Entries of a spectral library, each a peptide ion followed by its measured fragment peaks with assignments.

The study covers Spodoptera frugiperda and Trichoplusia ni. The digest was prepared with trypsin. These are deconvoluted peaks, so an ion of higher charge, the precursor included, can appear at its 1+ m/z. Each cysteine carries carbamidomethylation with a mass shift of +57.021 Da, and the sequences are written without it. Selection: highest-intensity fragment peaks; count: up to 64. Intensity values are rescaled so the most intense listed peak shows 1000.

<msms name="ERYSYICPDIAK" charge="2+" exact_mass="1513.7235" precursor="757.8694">
<mz_array>122.3945 129.1021 129.1763 130.0860 133.0429 136.0755 147.1130 149.0450 167.0549 185.0917 200.1401 213.0863 218.1501 221.0847 225.0433 239.0685 239.0953 255.9757 269.1252 281.0517 299.0623 314.1335 326.1739 331.2345 341.0194 355.0686 359.0286 373.1197 415.0377 429.0891 503.1082 543.3140 625.4920 661.6788 699.3122 703.3503 749.3719 784.4034 812.3953 881.4112 944.4267 972.4288 974.4171 1102.4799 1103.5231 1184.5052 1219.9935 1297.5800 1299.6110 1340.6233 1341.6538 1368.6198 1514.7284</mz_array>
<intensity_array>10 78 11 63 61 17 128 66 16 17 26 111 195 20 28 14 66 17 21 81 311 25 20 86 61 123 156 63 135 85 22 109 17 16 76 50 48 105 296 78 43 277 48 30 19 1000 16 142 20 57 79 126 759</intensity_array>
<ion>"" "y1-H2O" "" "y1-NH3" "immonium C(cam)" "immonium Y" "y1" "" "" "int. PD-CO" "y2-H2O" "int. PD" "y2" "" "" "" "" "" "b2-NH3" "" "" "" "int. PDI" "y3" "" "" "" "int. CPD" "" "" "" "y5" "" "" "b5" "y6" "" "a6" "b6" "" "a7" "b7" "" "" "" "b9" "" "b10" "" "a11" "" "b11" "p"</ion>
</msms>
Assignment confidence: high, 98%

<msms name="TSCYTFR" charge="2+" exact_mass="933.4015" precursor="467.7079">
<mz_array>120.0808 125.4434 133.0428 136.0765 142.5252 143.0818 157.1338 161.0922 175.1191 178.2347 185.1286 189.0873 240.6380 248.0700 256.1649 288.6518 296.1060 322.1868 356.6450 374.1742 423.2342 463.2458 480.2684 488.2266 586.2985 608.3294 679.3619 746.3260 750.4028 820.4021 833.3634</mz_array>
<intensity_array>25 30 171 33 30 160 481 290 228 145 354 143 37 72 283 38 53 82 40 37 351 47 782 48 814 229 405 1000 797 65 411</intensity_array>
<ion>"immonium F" "" "immonium C(cam)" "immonium Y" "" "" "" "a2" "y1" "" "" "b2" "" "int. SC" "" "" "" "y2" "" "" "y3" "" "" "" "y4" "" "" "y5" "" "" "y6"</ion>
</msms>
Assignment confidence: high, 99%

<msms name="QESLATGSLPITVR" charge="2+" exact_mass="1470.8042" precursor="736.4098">
<mz_array>167.0813 169.1352 173.1285 175.1192 195.0764 196.0607 197.1290 201.1232 212.1030 213.0867 230.1139 240.0984 241.0818 247.1112 258.1093 259.0753 309.1193 310.1040 327.1301 328.1117 345.1406 374.1017 375.2359 395.1944 412.2220 413.2060 422.2034 423.1915 435.2709 440.2155 441.2006 511.2510 512.2408 536.3199 568.3469 584.3533 585.3735 649.4029 698.4528 748.4166 778.4413 785.4890 837.4240 842.5101 892.4922 943.5582 970.5399 983.5266 991.4565 992.4578 994.5219 996.5770 1014.5977 1056.5314 1080.5645 1127.6753 1170.5656 1195.5991 1197.6195 1214.7126 1242.6071 1343.7590 1435.7906 1453.8018</mz_array>
<intensity_array>30 26 41 136 68 41 43 38 70 55 104 100 51 39 144 76 34 36 139 78 109 33 58 65 36 75 32 62 49 78 117 44 49 100 47 36 392 75 70 132 57 150 44 674 106 1000 40 100 88 237 38 104 770 56 119 217 48 180 36 594 76 28 58 458</intensity_array>
<ion>"" "" "int. SL-CO" "y1" "" "" "" "int. SL" "" "" "a2" "b2-H2O" "b2-NH3" "" "b2" "" "" "" "b3-H2O" "b3-NH3" "b3" "" "y3" "" "" "" "" "" "" "b4-H2O" "b4-NH3" "b5-H2O" "b5-NH3" "" "y5-NH3" "" "y5" "" "y6" "" "" "y7" "" "y8" "" "y9" "" "" "" "" "" "y10-H2O" "y10" "" "b11-NH3" "y11" "" "" "" "y12" "" "y13" "" ""</ion>
</msms>
Assignment confidence: high, 99%